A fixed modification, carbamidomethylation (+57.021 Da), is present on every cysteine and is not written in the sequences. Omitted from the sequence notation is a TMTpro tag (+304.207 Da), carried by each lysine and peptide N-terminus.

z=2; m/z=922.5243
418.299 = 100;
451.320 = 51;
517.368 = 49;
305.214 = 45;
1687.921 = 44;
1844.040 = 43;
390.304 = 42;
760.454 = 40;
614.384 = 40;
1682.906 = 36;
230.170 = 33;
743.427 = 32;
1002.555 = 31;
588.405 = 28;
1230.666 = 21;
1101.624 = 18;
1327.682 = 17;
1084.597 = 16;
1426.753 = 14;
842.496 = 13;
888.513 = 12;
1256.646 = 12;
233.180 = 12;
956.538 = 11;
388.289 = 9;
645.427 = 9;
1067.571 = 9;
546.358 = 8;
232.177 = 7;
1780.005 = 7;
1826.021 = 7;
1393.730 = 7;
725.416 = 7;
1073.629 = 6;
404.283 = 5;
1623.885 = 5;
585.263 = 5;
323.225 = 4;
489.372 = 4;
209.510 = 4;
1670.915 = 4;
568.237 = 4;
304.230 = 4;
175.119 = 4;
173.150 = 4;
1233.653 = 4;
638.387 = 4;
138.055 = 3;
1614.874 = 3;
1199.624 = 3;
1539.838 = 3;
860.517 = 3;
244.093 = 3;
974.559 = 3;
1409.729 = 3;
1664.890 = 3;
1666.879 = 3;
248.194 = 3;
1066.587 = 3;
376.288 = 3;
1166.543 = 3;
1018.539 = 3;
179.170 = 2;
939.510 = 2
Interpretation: IVAGDQNVEYK
Match confidence: 99%
Precursor error: +0.2 ppm
Share of listed intensity explained: 74%
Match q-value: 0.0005
From protein: Four and a half LIM domains protein 1 (FHL1, Q13642)
Position in protein: 108-118
Precursor neutral mass: 1843.034 Da
Termini: one end was not made by the enzyme
Residues whose order the peaks leave open: none
Fragment annotation: internal DQ 244.093; whole tag 305.214; a1+ 390.304; b1+ 418.299; y1+ 451.320; a2+ 489.372; b2+ 517.368; b3+ 588.405; y2+ 614.384; b4+ 645.427; y3-H2O+ 725.416; y3+ 743.427; b5+ 760.454; y4+ 842.496; a6+ 860.517; b6+ 888.513; y5-NH3+ 939.510; y5+ 956.538; a7+ 974.559; b7+ 1002.555; y6-H2O+ 1066.587; y6-NH3+ 1067.571; a8+ 1073.629; y6+ 1084.597; b8+ 1101.624; y7+ 1199.624; b9+ 1230.666; y8+ 1256.646; y9+ 1327.682; b10+ 1393.730; y10-NH3+ 1409.729; y10+ 1426.753; precursor+ 1844.040

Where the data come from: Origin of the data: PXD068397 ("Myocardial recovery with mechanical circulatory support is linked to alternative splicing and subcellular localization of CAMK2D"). The origin of the sample is Homo sapiens. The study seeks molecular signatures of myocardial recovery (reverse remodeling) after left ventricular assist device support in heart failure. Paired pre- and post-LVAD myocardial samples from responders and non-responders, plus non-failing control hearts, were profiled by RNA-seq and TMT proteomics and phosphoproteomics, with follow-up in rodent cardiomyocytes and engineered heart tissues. The digest was prepared with trypsin. What were the spectra measured on? Q Exactive HF-X. Fragment m/z values are singly charged equivalents where a charge could be assigned, and as recorded otherwise.